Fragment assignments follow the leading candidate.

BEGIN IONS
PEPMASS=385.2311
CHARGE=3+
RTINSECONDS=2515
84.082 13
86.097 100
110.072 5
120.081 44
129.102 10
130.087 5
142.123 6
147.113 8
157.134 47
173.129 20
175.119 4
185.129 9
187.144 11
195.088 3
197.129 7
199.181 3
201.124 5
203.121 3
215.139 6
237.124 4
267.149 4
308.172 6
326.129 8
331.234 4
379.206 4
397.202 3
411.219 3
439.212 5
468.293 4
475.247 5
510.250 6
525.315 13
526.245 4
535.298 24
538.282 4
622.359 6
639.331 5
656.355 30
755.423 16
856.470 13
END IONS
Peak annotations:
147.113 y(1)+ +K
331.234 y(3)+ +LA
468.293 y(4)+ +H
525.315 y(5)+ +G
656.355 y(6)+ +M
755.423 y(7)+ +V
856.470 y(8)+ +T
185.129 b(2)+ +AI
129.102 y(1)-H2O+
130.087 y(1)-NH3+
201.124 y(2)-NH3+
639.331 y(6)-NH3+
157.134 a(2)+
187.144 internal-IT-CO
195.088 internal-GH
197.129 internal-IT-H2O
215.139 internal-IT
308.172 internal-GHL
326.129 internal-MGH
439.212 internal-MGHL
84.082 immonium K-NH3
86.097 immonium L/I
110.072 immonium H
Candidate: AIITVMGHLAK (99%)
Modified residues: none | Elemental formula: C52H92N14O13S | Calculated mass: 1152.6689 Da | Mass error: +2.2 ppm | Matched intensity: 69% | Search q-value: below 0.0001 | Order not fixed by the main ion series: A1-I2, L9-A10

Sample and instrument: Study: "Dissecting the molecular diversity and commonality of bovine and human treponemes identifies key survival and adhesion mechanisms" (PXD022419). Conditions of this sample: organism: Treponema phagedenis; material: cell pellet. Proteolytic enzyme: trypsin. Data were collected on Q Exactive.